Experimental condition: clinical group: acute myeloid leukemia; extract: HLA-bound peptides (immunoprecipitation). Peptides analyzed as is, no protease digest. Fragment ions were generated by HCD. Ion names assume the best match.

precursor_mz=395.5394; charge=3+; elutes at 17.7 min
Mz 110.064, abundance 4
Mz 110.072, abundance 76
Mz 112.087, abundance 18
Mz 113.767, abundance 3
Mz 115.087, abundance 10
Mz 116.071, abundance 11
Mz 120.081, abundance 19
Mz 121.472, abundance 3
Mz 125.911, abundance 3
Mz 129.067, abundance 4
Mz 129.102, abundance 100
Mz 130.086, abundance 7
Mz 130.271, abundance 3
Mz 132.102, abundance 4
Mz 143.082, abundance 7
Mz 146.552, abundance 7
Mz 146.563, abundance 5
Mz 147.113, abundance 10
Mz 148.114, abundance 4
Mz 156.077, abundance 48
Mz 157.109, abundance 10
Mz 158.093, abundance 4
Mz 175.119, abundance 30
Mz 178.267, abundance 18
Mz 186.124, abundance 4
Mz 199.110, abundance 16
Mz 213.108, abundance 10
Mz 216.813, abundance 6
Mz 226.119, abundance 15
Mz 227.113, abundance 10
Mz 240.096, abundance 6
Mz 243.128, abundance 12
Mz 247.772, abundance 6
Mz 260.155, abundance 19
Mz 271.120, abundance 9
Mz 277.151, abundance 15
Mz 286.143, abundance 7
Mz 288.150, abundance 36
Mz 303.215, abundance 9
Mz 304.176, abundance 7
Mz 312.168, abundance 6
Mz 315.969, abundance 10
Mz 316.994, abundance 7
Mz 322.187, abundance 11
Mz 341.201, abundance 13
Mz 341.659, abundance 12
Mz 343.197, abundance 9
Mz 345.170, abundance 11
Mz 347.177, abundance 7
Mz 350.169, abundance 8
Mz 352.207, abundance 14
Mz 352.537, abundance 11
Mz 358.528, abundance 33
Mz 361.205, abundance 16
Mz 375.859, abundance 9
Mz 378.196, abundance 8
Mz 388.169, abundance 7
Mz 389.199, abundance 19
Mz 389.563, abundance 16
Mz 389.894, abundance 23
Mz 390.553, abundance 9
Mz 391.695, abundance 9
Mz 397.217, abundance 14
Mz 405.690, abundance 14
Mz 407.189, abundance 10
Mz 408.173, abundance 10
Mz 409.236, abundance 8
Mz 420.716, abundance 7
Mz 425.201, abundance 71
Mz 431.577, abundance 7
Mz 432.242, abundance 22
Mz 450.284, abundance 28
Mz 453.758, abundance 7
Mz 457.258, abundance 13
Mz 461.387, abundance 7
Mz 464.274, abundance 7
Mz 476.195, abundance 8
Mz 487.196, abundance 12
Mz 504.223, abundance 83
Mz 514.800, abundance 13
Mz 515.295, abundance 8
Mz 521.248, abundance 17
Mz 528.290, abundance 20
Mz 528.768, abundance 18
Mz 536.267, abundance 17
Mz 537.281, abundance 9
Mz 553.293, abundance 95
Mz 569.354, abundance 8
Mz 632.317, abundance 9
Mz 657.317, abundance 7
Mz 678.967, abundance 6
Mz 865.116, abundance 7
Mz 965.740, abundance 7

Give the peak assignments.
147.11: y1 +K
303.22: y2 +R
450.28: y3 +F
553.29: y4 +C
277.15: y4(2+)
341.20: y5(2+) +K
288.15: b2 +RM
389.20: b3 +T
504.22: b4 +D
632.32: b5 +K
129.10: y1-18
130.09: y1-17
536.27: y4-17
271.12: b2-17
487.20: b4-17
260.16: a2
361.21: a3
407.19: internal-CFR
112.09: immonium R-17
120.08: immonium F

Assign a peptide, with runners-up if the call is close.
1. RMTDKCFRK - 0.99

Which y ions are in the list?
y1, y2, y3, y4 and y5.

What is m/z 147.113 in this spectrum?
m/z 147.113 is assigned as y1, that is, the last residue (K), charge 1+.

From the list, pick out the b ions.
b2, b3, b4 and b5.